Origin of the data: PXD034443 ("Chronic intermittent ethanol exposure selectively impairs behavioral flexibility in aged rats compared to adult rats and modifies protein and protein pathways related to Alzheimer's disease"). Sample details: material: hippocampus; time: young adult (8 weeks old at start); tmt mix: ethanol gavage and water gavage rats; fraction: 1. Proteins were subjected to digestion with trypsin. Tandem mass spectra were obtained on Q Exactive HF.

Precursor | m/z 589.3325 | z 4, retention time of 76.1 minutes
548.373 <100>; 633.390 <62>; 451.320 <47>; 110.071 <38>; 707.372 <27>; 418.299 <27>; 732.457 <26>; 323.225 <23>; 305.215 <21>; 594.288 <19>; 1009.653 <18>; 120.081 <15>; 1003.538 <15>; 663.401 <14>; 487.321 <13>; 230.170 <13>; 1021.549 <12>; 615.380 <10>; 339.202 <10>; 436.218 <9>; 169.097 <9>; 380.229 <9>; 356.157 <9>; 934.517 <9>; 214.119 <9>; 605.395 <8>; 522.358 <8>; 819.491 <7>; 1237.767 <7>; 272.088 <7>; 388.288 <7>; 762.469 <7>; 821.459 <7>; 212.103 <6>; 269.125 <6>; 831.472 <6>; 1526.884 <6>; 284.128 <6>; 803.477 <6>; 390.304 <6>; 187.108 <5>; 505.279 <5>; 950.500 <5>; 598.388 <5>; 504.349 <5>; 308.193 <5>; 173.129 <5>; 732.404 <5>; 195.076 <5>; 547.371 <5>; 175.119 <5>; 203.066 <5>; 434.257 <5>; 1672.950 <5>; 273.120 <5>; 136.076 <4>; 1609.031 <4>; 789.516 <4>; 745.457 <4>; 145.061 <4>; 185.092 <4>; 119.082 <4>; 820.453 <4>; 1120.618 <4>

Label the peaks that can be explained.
[(145.061, "internal SG"), (169.097, "internal VS-H2O"), (187.108, "internal VS"), (203.066, "internal SD"), (273.120, "internal SGQ"), (305.215, "whole tag"), (390.304, "a1"), (418.299, "b1"), (451.320, "y1"), (487.321, "b2-H2O"), (548.373, "y2"), (605.395, "a3"), (615.380, "b3-H2O"), (633.390, "b3"), (663.401, "y3"), (732.457, "b4"), (762.469, "y4"), (819.491, "b5"), (934.517, "b6"), (1003.538, "b7-H2O"), (1021.549, "b7"), (1120.618, "b8")]

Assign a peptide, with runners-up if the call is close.
1) [TMTpro]-LSQVSDSVSGQTVVDPK[TMTpro] | 99%